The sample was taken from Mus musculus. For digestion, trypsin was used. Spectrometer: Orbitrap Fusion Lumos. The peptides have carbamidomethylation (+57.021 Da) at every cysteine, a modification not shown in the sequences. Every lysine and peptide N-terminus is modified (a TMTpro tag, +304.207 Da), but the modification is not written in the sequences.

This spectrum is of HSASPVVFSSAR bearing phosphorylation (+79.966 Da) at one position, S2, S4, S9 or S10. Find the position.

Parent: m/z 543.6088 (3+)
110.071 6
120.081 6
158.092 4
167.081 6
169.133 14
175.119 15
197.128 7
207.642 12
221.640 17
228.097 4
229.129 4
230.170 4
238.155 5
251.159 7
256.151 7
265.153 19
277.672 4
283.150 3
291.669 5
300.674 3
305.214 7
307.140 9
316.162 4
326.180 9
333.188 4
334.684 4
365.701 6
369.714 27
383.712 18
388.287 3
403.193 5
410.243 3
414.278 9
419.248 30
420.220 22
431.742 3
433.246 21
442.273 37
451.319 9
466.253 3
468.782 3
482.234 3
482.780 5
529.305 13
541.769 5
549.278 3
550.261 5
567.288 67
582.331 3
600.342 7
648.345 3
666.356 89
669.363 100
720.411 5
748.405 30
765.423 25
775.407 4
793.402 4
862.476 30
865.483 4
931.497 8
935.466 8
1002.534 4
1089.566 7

The site of modification is S4; the peptide is HSAS[+79.9663]PVVFSSAR. b2++ at 265.153, b2 at 529.305 and b3 at 600.342 can be explained by S4 but not by S2. For y5 at 567.288, y6 at 666.356 and y8 at 862.476, S4 gives a match and placement on S9 gives none. Compatible with y5 at 567.288, y6 at 666.356 and y8 at 862.476: S4. Not compatible: S10.

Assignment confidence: 99%
Explained peaks:
  669.363 b4-H3PO4
  666.356 y6
  567.288 y5
  442.273 b1
  748.405 y7-NH3
  862.476 y8
  765.423 y7
  420.220 y4
  433.246 b6-H3PO4++
  265.153 b2++
  383.712 b5-H3PO4++
  221.640 b1++
  175.119 y1
  169.133 int(PV-CO)
  529.305 b2
  414.278 a1
  931.497 y9-H3PO4
  305.214 intact tag
  256.151 b2-H2O++
  197.128 int(PV)
  1089.566 y11-H3PO4
  600.342 b3
  120.081 Imm-F
  110.071 Imm-H
  550.261 y5-NH3
  403.193 y4-NH3
  291.669 b3-H2O++
  482.780 b7-H3PO4++
  333.188 y3
  1002.534 y10-H3PO4
  316.162 y3-NH3
  865.483 b6-H3PO4
  158.092 y1-NH3
  229.129 y2-NH3
  300.674 b3++
  549.278 y5-H2O
  431.742 y8++
  482.234 b6++
  582.331 b3-H2O
  466.253 y9-H3PO4++
  648.345 y6-H2O